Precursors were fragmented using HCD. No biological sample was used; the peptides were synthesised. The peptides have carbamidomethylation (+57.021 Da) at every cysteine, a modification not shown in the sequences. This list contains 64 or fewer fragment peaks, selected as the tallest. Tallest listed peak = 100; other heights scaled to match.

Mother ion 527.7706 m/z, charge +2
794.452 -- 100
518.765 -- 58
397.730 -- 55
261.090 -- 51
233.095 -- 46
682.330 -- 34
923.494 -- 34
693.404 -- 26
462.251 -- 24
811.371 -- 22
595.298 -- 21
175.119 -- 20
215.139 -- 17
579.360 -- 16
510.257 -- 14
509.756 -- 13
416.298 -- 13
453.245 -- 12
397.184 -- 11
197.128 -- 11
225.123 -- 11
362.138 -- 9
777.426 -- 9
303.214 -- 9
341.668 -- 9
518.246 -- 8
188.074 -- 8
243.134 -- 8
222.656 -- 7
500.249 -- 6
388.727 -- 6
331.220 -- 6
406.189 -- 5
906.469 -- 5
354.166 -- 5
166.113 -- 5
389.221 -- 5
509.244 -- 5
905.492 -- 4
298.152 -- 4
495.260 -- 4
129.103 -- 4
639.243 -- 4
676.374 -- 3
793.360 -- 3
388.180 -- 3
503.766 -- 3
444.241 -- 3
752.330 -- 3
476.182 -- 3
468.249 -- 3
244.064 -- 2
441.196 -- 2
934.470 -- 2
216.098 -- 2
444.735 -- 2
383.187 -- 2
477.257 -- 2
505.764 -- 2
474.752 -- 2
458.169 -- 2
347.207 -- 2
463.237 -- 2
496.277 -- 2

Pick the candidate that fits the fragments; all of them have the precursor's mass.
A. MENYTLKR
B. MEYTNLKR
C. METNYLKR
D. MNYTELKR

METNYLKR, candidate C.

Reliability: 99%
Fragment matches:
y1: 175.119
y2: 303.214
y3: 416.298
y4: 579.360
y5: 693.404
y5++: 347.207
y6: 794.452
y6++: 397.730
y7: 923.494
y7++: 462.251
b2: 261.090
b3: 362.138
b4: 476.182
b5: 639.243
b6: 752.330
y5-NH3: 676.374
y6-NH3: 777.426
y6-H2O++: 388.727
y6-NH3++: 389.221
y7-H2O: 905.492
y7-NH3: 906.469
y7-H2O++: 453.245
b4-H2O: 458.169
a2: 233.095
precursor-H2O++: 518.765
TN internal: 216.098